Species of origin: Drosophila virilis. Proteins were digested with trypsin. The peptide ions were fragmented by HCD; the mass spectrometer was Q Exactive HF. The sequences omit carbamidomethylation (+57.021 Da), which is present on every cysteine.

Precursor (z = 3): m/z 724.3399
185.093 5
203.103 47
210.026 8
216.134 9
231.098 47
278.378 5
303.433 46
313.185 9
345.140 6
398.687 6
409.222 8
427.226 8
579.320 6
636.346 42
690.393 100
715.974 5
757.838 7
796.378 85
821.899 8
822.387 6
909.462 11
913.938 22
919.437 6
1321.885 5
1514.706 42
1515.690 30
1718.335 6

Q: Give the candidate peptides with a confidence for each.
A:
1) TENPSKPFSCNICGGLFSR	99%

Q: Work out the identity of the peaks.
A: 185.09 -> internal-PS | 203.10 -> a2 | 216.13 -> internal-SK | 231.10 -> b2 | 313.19 -> internal-PSK | 345.14 -> b3 | 398.69 -> y7++ | 409.22 -> y3 | 579.32 -> y5 | 636.35 -> y6 | 757.84 -> y13++ | 796.38 -> y7 | 821.90 -> y14++ | 909.46 -> y8 | 913.94 -> y16++ | 1514.71 -> y13

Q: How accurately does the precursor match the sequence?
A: A theoretical m/z of 724.3385 puts the error at +2.0 ppm.

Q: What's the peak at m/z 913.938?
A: The annotation at m/z 913.938 is y16++, which stands for the last 16 residues (PSKPFSCNICGGLFSR), charge 2+.

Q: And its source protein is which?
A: Uncharacterized protein, isoform A (Dvir\GJ15143, B4LQS8), residues 376 to 394.